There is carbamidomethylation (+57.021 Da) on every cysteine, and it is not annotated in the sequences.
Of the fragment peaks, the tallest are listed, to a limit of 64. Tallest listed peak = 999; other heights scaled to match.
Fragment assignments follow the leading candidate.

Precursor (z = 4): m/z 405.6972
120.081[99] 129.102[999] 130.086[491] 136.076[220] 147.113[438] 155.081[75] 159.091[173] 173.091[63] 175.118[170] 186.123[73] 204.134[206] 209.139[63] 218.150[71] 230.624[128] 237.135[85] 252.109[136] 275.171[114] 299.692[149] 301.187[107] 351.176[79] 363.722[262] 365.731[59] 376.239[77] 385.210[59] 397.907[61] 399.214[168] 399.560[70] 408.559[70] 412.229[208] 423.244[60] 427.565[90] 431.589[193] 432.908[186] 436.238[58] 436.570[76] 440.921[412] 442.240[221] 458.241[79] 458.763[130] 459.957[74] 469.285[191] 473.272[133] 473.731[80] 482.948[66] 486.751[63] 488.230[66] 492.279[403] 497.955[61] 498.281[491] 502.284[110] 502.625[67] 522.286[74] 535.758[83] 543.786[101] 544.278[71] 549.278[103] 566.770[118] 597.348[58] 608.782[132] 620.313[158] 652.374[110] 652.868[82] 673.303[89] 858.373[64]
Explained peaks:
mz,ion
129.102,y1-18
130.086,y1-17
147.113,y1
204.134,y2
159.091,immonium W
252.109,b3
608.782,b11^2+
566.770,y10^2+
275.171,y3
673.303,b12^2+
473.731,y9^2+
351.176,b4
186.123,y2-18
488.230,b5
Candidate peptides: {"GGHVHWARN[Deamidated]AEEAGK": "fairly high"}
Modified residues: deamidation on N9
Formula: C69H102N24O22
Monoisotopic mass: 1618.7601 Da
Matched intensity: 34%
Cleavages seen: 8 of 14
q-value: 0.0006
Observed mass: 1618.760 Da
Residues the ladder does not order: G1-H3, A7-E11

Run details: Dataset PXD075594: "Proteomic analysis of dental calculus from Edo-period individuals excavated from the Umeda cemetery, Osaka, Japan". Palaeoproteomic analysis of dental calculus from premodern commoners buried in an urban cemetery, used to identify dietary proteins and assess the accessibility of food items. Calculus from each individual was extracted separately, and EDTA and pellet fractions were analysed by LC-MS/MS alongside bone collagen stable isotope analysis. Calculus (<10 mg) decalcified with EDTA (Tryps-IN protocol); EDTA supernatant and washed pellet fractions digested with trypsin and Lys-C, C18 StageTip cleanup; LC-MS/MS on Orbitrap Q Exactive Plus. The sample: organism: Homo sapiens; material: dental calculus (archaeological). The proteins had been digested by trypsin. Peptides were fragmented with HCD and the spectra were recorded on Q Exactive Plus.